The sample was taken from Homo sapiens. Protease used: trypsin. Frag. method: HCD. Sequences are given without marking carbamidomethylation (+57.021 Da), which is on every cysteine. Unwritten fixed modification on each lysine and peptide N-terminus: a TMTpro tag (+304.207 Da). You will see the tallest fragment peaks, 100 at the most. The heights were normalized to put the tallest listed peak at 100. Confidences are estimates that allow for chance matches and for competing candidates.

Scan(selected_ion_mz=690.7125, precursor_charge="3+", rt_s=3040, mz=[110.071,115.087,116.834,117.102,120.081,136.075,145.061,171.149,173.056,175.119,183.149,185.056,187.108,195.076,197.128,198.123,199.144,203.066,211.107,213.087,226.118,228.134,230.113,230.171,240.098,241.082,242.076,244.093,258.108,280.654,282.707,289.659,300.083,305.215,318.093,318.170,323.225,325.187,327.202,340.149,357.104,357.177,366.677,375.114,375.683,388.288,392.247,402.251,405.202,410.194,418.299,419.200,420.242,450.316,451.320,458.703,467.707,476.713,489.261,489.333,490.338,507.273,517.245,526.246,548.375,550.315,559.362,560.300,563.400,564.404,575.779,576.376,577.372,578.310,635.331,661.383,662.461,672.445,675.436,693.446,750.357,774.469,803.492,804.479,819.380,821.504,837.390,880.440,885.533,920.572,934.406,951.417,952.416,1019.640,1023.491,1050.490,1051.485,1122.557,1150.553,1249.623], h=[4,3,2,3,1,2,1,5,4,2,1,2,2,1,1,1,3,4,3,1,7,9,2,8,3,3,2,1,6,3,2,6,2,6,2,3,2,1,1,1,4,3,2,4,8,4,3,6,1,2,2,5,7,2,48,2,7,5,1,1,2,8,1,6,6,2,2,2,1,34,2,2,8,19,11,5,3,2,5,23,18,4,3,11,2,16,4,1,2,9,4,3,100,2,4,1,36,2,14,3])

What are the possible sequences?
DSAGDSDVVVQELK
Estimated probability: 99%
Alternative assignments: none found

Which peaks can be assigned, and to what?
[(952.416, "b7"), (451.320, "y1"), (1051.485, "b8"), (564.404, "y2"), (693.446, "y3"), (578.310, "b3"), (750.357, "b5"), (821.504, "y4"), (1150.553, "b9"), (635.331, "b4"), (804.479, "y4-NH3"), (920.572, "y5"), (228.134, "int VQ"), (507.273, "b2"), (420.242, "b1"), (305.215, "whole tag"), (258.108, "int QE"), (402.251, "y4-H2O²⁺"), (171.149, "int VV-CO"), (675.436, "y3-H2O"), (837.390, "b6"), (375.114, "int GDSD"), (934.406, "b7-H2O"), (173.056, "int GD"), (203.066, "int DS"), (1023.491, "a8"), (803.492, "y4-H2O"), (199.144, "int VV"), (357.177, "int VQE"), (1249.623, "b10"), (240.098, "int QE-H2O"), (392.247, "a1"), (230.113, "int QE-CO"), (300.083, "int DSD-H2O"), (819.380, "b6-H2O"), (1122.557, "a9"), (282.707, "y2²⁺"), (550.315, "a3"), (185.056, "int DS-H2O"), (560.300, "b3-H2O"), (1019.640, "y6"), (318.093, "int DSD"), (145.061, "int GD-CO"), (244.093, "int AGD"), (327.202, "int VVQ"), (489.261, "b2-H2O")]

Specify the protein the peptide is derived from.
Acetyl-coenzyme A synthetase 2-like, mitochondrial (ACSS1, Q9NUB1), residues 600 to 613.

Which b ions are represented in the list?
b1, b2, b3, b4, b5, b6, b7, b8, b9 and b10.

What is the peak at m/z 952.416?
Peak at m/z 952.416, assigned b7: the first 7 residues (DSAGDSD), charge 1+.

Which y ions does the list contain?
y1, y2, y3, y4, y5 and y6.